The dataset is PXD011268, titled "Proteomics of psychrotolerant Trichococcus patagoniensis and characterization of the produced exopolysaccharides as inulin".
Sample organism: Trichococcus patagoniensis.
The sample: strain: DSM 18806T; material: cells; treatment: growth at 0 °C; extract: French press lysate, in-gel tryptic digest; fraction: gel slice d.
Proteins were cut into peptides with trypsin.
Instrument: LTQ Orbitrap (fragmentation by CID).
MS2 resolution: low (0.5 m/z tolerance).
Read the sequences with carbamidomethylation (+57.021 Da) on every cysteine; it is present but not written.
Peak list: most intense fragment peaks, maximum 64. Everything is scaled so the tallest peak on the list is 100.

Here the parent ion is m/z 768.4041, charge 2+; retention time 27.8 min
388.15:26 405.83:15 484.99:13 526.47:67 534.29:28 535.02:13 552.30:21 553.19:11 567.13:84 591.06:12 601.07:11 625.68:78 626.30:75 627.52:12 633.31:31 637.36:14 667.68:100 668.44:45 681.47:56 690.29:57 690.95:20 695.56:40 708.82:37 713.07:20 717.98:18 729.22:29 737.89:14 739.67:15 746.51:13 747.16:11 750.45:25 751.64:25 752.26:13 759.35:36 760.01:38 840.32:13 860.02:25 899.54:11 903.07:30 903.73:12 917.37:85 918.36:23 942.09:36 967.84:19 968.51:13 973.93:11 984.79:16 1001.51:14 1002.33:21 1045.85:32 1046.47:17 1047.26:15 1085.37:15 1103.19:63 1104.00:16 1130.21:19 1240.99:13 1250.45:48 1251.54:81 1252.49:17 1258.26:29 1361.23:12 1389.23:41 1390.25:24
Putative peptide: GVEFGEGNIVKQMK - 0.99
Modified residues: none
Elemental formula: C67H110N18O21S
Share of listed intensity explained: 44%
Source protein: Energy-coupling factor transporter transmembrane protein EcfT (ecfT, A0A2T5IHJ6)
Taxon: Trichococcus patagoniensis
Stretches of unproven order: N8-I9
Fragment assignments:
388.15 26 n/a
405.83 15 y3
484.99 13 n/a
526.47 67 n/a
534.29 28 y4
535.02 13 n/a
552.30 21 y10 2+
553.19 11 n/a
567.13 84 n/a
591.06 12 a6
601.07 11 b6-H2O
625.68 78 y11 2+
626.30 75 n/a
627.52 12 n/a
633.31 31 y5
637.36 14 n/a
667.68 100 n/a
668.44 45 n/a
681.47 56 n/a
690.29 57 y12 2+
690.95 20 n/a
695.56 40 n/a
708.82 37 n/a
713.07 20 n/a
717.98 18 n/a
729.22 29 y6-NH3
737.89 14 n/a
739.67 15 y13 2+
746.51 13 n/a
747.16 11 n/a
750.45 25 n/a
751.64 25 n/a
752.26 13 n/a
759.35 36 parent-H2O 2+
760.01 38 parent-NH3 2+
840.32 13 n/a
860.02 25 y7
899.54 11 n/a
903.07 30 b9
903.73 12 n/a
917.37 85 y8
918.36 23 y8 isotope
942.09 36 n/a
967.84 19 n/a
968.51 13 n/a
973.93 11 n/a
984.79 16 n/a
1001.51 14 n/a
1002.33 21 b10
1045.85 32 n/a
1046.47 17 y9
1047.26 15 n/a
1085.37 15 y10-H2O
1103.19 63 y10
1104.00 16 y10 isotope
1130.21 19 b11
1240.99 13 n/a
1250.45 48 y11
1251.54 81 n/a
1252.49 17 n/a
1258.26 29 b12
1361.23 12 n/a
1389.23 41 b13
1390.25 24 b13 isotope